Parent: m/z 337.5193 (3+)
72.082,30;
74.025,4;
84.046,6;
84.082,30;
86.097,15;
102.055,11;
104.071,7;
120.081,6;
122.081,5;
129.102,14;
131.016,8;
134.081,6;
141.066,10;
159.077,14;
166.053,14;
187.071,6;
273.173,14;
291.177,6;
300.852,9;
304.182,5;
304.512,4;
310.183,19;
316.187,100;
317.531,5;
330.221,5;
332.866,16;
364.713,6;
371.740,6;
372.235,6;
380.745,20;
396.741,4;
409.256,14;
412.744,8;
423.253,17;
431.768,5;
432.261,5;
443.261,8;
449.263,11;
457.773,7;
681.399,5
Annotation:
ion	m/z
y1	166.053
y6^2	412.744
b2	187.071
b7^2	423.253
y6-CH4SO^2	380.745
b5-H2O^2	291.177
b6-H2O^2	364.713
a2	159.077
parent-CH4SO^3	316.187
immonium V	72.082
immonium E-H2O	84.046
immonium K-NH3	84.082
immonium E	102.055
immonium F	120.081
Peptide call: GEKRKFVM[Oxidation]
Match confidence: high, 90%
PTMs: oxidation on M8; Formula: C44H75N13O12S; Calculated monoisotopic mass: 1009.5379 Da; Precursor error: -1.8 ppm; Matched intensity: 56%; Bonds covered: 2 of 7; Source protein: Eukaryotic translation initiation factor 2 subunit 2 (EIF2S2, P20042); Residues: 197-204; Protein's organism: Homo sapiens

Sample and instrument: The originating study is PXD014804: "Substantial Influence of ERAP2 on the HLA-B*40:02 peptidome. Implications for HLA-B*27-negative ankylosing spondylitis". Organism: Homo sapiens. Recorded for this sample: strain: HMy2.C1R transfected with HLA-B*40:02; material: B lymphoblastoid cells; extract: HLA class I-bound peptides (W6/32 immunoaffinity, acid elution). No digest: the peptides were measured without adding a protease. Measured on Q Exactive (HCD).